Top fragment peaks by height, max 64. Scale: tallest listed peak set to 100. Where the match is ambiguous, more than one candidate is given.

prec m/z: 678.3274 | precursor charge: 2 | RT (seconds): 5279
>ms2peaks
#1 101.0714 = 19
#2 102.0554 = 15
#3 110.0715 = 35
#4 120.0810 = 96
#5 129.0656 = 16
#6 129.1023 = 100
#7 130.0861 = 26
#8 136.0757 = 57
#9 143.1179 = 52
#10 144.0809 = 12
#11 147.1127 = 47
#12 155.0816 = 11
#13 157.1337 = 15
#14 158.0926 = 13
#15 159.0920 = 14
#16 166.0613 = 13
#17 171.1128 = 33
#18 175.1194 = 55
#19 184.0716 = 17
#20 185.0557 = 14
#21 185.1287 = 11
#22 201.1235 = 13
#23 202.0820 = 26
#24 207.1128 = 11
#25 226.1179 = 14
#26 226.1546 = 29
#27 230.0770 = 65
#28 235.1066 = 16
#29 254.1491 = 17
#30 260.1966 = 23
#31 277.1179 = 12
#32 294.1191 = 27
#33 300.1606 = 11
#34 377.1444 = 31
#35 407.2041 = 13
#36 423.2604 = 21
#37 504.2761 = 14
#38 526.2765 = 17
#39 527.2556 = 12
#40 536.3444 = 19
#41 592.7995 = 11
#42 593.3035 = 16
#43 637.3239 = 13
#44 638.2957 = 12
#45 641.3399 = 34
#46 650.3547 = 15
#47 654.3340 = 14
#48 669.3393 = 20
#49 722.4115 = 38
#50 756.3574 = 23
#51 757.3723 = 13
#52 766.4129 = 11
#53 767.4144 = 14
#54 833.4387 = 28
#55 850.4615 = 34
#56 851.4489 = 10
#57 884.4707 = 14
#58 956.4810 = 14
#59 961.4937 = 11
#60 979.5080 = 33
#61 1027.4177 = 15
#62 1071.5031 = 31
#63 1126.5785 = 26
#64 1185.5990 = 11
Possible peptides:
1) NDFEQGELYLK: 99%
PTMs: none; Calculated monoisotopic mass: 1354.6405 Da; Explained intensity: 47%; Backbone bonds with an ion: 8 of 10; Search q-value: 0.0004; Protein match: Serine beta-lactamase-like protein LACTB, mitochondrial (Lactb, Q9EP89); Position in protein: 289-299
Fragment assignments:
147.1127: y1 +K
260.1966: y2 +L
423.2604: y3 +Y
536.3444: y4 +L
722.4115: y6 +GE
850.4615: y7 +Q
979.5080: y8 +E
1126.5785: y9 +F
230.0770: b2 +ND
377.1444: b3 +F
129.1023: y1-H2O
130.0861: y1-NH3
833.4387: y7-NH3
961.4937: y8-H2O
202.0820: a2
101.0714: immonium Q
102.0554: immonium E
120.0810: immonium F
136.0757: immonium Y

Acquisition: Sample from Mus musculus. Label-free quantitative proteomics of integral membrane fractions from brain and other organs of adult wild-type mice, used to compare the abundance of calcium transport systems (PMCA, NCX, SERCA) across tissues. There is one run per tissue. The sample: genotype: wild type; material: heart; extract: integral membrane fraction (carbonate-extracted); time: adult. The proteins had been digested by trypsin.